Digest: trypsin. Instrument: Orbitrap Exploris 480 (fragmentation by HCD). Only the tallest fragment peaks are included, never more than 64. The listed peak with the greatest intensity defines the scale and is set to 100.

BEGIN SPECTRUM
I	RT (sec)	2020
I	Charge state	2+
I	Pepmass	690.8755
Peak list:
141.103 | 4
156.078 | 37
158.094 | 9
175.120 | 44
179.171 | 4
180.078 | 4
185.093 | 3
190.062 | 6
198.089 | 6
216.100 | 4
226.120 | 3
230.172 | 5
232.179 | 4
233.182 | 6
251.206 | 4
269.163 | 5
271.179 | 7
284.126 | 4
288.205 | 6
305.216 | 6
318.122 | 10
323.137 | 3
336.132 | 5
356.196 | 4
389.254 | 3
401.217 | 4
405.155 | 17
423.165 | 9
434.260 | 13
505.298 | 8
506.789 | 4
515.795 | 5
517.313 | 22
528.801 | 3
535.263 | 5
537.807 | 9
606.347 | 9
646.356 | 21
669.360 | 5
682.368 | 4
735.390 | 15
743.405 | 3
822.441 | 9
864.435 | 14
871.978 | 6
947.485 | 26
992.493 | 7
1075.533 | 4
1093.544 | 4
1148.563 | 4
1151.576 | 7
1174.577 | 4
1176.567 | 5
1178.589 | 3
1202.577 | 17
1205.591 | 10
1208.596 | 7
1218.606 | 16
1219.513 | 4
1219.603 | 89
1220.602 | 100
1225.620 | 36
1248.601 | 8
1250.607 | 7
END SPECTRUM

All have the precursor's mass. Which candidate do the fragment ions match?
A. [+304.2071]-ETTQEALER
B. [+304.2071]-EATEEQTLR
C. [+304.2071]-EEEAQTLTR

[+304.2071]-EATEEQTLR, candidate B.

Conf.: 99%
Fragment assignments: {"y1-NH3": 158.094, "y1": 175.120, "y2-NH3": 271.179, "y2": 288.205, "tag ion": 305.216, "y3": 389.254, "b1": 434.260, "b2": 505.298, "y4": 517.313, "b3": 606.347, "y5": 646.356, "b4": 735.390, "b5": 864.435, "y8": 947.485, "b6": 992.493, "b7-H2O": 1075.533, "b7": 1093.544}